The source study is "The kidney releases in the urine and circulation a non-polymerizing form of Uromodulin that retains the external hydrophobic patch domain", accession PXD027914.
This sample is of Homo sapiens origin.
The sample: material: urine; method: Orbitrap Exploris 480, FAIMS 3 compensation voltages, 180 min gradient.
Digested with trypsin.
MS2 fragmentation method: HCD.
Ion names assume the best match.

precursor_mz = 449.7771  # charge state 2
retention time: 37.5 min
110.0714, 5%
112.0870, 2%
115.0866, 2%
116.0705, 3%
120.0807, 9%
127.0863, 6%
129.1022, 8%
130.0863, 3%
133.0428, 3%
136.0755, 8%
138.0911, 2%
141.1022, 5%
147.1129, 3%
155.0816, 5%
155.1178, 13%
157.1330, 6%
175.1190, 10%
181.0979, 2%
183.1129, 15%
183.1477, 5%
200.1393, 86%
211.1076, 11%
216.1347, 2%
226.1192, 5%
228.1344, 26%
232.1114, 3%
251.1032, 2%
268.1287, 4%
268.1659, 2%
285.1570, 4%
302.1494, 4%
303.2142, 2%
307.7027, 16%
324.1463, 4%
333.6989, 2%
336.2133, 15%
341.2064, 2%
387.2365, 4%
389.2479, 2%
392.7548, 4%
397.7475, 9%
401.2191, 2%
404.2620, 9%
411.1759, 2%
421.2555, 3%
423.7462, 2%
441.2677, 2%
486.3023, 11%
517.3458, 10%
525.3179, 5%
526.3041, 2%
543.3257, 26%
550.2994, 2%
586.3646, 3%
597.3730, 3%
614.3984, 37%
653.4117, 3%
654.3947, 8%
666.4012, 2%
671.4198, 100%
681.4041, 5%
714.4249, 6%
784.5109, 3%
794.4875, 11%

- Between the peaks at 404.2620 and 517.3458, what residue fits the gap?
  The gap equals 113.0838 and corresponds to leucine or isoleucine (L/I), which has a residue mass of 113.0841.

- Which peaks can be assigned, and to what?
  112.0870 → R-NH3 immonium
127.0863 → internal-GP-CO
129.1022 → y1-H2O
130.0863 → y1-NH3
147.1129 → y1
155.0816 → internal-GP
200.1393 → a2
211.1076 → b2-NH3
228.1344 → b2
268.1287 → b3-NH3
268.1659 → internal-LGP
285.1570 → b3
303.2142 → y2
307.7027 → y5 2+
336.2133 → y6 2+
387.2365 → y3-NH3
392.7548 → y7 2+
404.2620 → y3
441.2677 → p-NH3 2+
517.3458 → y4
597.3730 → y5-NH3
614.3984 → y5
653.4117 → y6-H2O
654.3947 → y6-NH3
671.4198 → y6
784.5109 → y7

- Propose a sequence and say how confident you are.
  * NLGPITRK 0.99

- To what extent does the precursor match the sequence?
  Calc. m/z 449.7771, error +0.1 ppm.

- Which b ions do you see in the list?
  b2 and b3.

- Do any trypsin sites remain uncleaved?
  Count: 1. Location: after R7.